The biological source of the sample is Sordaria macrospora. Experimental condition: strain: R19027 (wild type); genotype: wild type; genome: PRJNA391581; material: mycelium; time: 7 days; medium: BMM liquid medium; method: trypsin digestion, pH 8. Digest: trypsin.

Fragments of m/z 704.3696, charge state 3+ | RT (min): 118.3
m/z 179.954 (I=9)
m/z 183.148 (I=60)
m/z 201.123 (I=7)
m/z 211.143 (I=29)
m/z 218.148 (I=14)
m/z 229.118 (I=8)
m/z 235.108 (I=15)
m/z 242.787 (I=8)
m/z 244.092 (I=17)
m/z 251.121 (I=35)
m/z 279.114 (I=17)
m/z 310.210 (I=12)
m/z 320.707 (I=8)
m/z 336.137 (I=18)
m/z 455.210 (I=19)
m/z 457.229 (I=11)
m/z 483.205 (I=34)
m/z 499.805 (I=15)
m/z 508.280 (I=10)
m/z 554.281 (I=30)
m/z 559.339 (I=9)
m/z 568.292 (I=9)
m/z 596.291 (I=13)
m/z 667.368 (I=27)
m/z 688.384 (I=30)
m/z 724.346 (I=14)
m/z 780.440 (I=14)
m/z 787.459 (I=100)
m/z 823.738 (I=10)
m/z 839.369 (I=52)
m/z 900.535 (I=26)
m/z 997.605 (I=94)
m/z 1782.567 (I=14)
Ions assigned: 218.148 (y2) | 559.339 (y5) | 688.384 (y6) | 787.459 (y7) | 900.535 (y8) | 279.114 (b2) | 336.137 (b3) | 483.205 (b4) | 596.291 (b5) | 724.346 (b6) | 839.369 (b7) | 201.123 (y2-NH3) | 251.121 (a2) | 455.210 (a4) | 568.292 (a5) | 183.148 (internal PI-CO) | 211.143 (internal PI) | 229.118 (internal VE) | 244.092 (internal QD) | 310.210 (internal PIV) | 457.229 (internal IVED) | 554.281 (internal PIVED) | 667.368 (internal PIVEDI)
Leading candidate: MFGFIQDFQPIVEDIIAK
Confidence: 0.99
Alternative assignments: none
Molecular formula: C100H151N21O27S
Explained intensity: 75%
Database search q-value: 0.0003
Organism: Sordaria macrospora
Cleavage: one end was not made by the enzyme
Order not fixed by the main ion series: M1-F2, F8-P10, D14-I16, A17-K18